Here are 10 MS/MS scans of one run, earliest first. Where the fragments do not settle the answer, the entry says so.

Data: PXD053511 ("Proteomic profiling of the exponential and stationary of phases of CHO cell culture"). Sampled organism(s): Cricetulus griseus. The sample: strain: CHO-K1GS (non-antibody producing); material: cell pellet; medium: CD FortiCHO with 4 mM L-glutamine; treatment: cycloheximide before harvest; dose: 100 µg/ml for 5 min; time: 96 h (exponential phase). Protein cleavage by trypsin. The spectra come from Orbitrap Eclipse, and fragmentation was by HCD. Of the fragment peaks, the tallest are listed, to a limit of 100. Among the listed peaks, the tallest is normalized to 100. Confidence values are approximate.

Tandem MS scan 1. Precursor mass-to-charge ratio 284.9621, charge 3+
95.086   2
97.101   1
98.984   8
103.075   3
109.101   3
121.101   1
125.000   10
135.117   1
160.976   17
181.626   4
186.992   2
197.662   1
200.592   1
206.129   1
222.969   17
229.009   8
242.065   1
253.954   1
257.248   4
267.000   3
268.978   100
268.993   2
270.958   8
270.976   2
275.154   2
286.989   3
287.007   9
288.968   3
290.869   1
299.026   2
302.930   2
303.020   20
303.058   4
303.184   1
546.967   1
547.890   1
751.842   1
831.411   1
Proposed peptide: not identified

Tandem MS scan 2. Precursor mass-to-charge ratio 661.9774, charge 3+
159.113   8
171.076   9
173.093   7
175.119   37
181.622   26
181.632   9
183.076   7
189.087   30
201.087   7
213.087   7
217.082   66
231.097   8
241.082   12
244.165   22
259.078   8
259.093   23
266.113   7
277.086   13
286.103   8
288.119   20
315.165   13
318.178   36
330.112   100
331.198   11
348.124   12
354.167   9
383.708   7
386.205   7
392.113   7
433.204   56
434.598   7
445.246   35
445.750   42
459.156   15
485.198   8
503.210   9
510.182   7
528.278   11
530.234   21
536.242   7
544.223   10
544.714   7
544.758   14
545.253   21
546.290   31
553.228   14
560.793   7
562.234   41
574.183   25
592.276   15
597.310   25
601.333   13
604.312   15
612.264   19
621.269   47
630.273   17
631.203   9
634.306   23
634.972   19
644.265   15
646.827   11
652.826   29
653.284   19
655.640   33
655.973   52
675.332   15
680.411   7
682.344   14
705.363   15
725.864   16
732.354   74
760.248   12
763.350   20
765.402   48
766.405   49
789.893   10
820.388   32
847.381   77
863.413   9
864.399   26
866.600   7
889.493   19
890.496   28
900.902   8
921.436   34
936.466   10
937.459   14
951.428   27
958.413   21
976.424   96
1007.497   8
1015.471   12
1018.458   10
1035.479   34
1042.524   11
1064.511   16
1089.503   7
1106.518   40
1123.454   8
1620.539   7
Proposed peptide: not identified
Seems to contain ions of: SEANTDLM[Oxidation]GGSPK (2+, m/z 661.80): 217.08 b2 | 244.17 y2 | 288.12 b3 | 331.20 y3 | 503.21 b5 | 592.28 y6 | 705.36 y7 | 820.39 y8 | 921.44 y9 | 1035.48 y10 | 1106.52 y11

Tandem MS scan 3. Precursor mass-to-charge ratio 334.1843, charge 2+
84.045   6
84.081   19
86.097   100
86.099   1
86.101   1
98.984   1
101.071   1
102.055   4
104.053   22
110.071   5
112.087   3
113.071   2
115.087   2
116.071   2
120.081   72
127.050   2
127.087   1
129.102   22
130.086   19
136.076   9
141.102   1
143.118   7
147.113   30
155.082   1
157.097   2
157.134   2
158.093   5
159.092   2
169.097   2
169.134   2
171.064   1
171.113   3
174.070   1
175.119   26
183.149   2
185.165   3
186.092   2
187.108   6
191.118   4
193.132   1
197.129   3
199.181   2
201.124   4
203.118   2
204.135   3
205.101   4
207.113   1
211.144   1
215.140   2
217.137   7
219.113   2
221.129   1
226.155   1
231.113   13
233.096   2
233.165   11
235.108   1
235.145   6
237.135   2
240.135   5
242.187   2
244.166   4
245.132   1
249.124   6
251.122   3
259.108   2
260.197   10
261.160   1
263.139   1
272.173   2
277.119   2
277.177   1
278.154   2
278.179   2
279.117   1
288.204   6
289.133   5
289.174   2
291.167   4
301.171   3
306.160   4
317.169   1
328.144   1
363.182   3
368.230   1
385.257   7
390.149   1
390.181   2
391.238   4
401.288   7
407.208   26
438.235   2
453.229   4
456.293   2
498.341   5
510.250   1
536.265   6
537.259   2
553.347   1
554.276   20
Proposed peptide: no confident match

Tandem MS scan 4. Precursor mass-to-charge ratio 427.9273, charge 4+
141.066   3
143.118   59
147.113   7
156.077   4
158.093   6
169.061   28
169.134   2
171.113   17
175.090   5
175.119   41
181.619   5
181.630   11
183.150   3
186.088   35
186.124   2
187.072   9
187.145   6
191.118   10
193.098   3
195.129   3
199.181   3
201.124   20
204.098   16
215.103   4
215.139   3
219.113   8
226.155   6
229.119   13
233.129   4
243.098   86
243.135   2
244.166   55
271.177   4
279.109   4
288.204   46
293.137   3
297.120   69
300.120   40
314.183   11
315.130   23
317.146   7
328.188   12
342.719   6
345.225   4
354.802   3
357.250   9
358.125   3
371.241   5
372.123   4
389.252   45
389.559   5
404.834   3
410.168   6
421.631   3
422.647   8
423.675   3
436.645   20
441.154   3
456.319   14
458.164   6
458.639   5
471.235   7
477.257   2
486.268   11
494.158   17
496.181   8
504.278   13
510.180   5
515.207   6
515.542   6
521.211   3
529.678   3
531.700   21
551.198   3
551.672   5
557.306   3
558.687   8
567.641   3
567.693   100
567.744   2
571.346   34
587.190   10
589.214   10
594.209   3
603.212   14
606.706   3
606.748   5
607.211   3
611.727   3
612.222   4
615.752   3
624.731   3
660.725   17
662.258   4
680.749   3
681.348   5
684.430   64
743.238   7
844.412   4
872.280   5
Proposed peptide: unassigned

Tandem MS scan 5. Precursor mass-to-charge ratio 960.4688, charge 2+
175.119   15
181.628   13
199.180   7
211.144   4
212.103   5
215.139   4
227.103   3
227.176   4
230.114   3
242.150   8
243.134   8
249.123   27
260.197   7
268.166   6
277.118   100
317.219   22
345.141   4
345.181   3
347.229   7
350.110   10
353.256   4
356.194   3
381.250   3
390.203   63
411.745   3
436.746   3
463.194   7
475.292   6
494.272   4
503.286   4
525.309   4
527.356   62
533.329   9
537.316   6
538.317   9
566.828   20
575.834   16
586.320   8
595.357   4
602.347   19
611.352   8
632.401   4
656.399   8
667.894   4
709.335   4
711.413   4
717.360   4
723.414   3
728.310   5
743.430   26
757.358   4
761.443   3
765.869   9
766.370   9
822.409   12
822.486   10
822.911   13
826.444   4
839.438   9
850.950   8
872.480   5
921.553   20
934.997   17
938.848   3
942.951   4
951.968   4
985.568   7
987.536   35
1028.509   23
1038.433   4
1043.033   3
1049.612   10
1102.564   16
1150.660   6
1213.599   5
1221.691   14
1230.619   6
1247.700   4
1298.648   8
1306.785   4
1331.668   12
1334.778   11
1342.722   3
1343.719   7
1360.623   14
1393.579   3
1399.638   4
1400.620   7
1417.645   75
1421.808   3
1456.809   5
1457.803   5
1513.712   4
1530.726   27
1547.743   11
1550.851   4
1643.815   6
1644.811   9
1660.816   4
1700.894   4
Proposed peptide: unknown
Seems to contain ions of: RPLIDQVVQTALSETQDPEEVSVTVK (3+, m/z 961.18): 347.23 y3 | 533.33 y5 | 595.36 b5 | 632.40 y6 | 723.41 b6 | 761.44 y7 | 822.49 b7 | 921.55 b8 | 987.54 y9 | 1049.61 b9 | 1102.56 y10 | 1150.66 b10 | 1221.69 b11 | 1230.62 y11 | 1331.67 y12 | 1334.78 b12 | 1421.81 b13 | 1547.74 y14 | 1550.85 b14

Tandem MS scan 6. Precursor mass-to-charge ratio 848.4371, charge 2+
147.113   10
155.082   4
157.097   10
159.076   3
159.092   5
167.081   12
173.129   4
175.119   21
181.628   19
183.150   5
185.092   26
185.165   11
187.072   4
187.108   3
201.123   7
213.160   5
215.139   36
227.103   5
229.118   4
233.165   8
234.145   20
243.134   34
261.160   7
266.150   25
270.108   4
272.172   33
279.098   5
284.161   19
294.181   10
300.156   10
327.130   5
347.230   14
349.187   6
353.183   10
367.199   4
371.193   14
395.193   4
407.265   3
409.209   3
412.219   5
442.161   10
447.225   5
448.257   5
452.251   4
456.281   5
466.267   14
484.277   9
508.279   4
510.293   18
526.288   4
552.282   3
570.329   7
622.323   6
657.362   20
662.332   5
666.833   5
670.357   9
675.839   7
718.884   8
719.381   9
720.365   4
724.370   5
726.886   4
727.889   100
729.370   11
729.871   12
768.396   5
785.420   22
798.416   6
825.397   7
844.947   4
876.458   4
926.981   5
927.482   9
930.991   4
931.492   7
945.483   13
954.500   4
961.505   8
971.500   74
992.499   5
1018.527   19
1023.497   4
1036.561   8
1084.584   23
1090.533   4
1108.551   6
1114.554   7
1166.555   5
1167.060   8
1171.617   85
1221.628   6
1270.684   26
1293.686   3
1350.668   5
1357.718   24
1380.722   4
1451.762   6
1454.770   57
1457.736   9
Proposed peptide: no confident match
Seems to contain ions of: IEPSVSLWQFYLSK (2+, m/z 848.95): 147.11 y1 | 234.15 y2 | 243.13 b2 | 347.23 y3 | 510.29 y4 | 526.29 b5 | 657.36 y5 | 785.42 y6 | 971.50 y7 | 1084.58 y8 | 1171.62 y9 | 1270.68 y10 | 1350.67 b11 | 1357.72 y11 | 1454.77 y12

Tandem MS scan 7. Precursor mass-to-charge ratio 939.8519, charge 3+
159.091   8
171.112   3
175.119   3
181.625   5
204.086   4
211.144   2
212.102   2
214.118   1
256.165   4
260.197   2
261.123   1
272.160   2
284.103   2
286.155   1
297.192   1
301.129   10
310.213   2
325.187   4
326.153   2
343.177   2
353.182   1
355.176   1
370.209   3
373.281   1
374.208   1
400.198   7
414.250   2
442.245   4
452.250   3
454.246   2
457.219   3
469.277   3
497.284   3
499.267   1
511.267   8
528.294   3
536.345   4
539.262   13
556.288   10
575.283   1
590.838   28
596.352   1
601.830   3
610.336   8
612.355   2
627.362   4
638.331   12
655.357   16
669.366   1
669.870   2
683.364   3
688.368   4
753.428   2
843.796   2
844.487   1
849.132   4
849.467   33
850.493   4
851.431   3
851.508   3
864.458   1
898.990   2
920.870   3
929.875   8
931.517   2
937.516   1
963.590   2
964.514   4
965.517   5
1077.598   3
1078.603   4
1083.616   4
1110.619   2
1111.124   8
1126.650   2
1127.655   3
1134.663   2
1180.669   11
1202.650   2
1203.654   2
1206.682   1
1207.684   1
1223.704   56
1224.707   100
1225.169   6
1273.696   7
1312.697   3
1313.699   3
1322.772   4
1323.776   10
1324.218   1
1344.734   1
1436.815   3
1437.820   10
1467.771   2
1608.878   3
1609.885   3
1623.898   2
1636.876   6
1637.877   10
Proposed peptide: unknown
Seems to contain ions of: VGVWNVPYISNIYLIK (2+, m/z 939.53): 256.17 b3 | 260.20 y2 | 373.28 y3 | 442.25 b4 | 536.35 y4 | 556.29 b5 | 655.36 b6 | 963.59 y8 | 1126.65 y9 | 1223.70 y10 | 1322.77 y11 | 1436.82 y12

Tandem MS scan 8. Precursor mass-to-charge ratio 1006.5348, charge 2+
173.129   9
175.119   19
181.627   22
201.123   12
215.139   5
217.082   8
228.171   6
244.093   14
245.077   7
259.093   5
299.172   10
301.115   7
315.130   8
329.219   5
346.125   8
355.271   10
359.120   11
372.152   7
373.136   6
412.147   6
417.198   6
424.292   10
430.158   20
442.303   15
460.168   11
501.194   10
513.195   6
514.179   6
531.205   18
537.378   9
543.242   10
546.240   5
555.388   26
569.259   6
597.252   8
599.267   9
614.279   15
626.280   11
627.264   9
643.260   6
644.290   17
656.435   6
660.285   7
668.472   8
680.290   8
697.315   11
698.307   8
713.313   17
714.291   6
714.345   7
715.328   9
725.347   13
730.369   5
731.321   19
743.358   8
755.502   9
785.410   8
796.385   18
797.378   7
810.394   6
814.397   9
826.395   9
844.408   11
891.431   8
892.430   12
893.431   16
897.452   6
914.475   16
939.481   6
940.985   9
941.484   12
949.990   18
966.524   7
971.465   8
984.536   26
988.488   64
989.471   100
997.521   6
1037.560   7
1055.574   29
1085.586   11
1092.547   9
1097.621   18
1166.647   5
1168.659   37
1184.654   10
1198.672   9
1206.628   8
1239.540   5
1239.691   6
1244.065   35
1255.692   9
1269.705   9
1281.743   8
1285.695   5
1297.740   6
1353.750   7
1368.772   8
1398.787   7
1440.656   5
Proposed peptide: SGVEAALSELKEAEPEKPK - 40%
Fragment assignments: 826.40 b9-H2O | 844.41 b9 | 939.48 b10-H2O | 997.52 prec-H2O(2+) | 1037.56 y9-H2O | 1055.57 y9 | 1085.59 b11 | 1168.66 y10

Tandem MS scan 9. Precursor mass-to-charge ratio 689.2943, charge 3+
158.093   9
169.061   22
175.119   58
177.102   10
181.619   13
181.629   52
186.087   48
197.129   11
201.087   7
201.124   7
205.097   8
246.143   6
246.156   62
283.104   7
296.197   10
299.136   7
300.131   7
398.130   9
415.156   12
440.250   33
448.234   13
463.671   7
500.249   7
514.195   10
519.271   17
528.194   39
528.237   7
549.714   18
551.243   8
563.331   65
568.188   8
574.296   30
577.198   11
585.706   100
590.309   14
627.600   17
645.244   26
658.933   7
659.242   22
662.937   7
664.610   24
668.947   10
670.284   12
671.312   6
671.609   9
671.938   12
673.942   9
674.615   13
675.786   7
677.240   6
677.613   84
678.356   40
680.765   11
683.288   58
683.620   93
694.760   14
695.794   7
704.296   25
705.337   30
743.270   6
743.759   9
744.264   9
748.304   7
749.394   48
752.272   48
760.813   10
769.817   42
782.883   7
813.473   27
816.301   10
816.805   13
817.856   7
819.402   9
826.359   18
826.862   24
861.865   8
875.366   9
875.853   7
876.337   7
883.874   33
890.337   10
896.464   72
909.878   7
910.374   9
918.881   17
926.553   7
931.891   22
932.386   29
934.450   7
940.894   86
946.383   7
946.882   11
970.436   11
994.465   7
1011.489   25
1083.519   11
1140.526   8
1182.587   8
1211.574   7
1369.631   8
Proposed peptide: no confident match

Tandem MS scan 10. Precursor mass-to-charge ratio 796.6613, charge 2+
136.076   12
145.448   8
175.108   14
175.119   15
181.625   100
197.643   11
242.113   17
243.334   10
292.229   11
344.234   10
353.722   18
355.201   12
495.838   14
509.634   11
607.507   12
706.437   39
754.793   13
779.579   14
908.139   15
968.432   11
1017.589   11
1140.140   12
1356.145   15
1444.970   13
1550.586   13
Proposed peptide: unassigned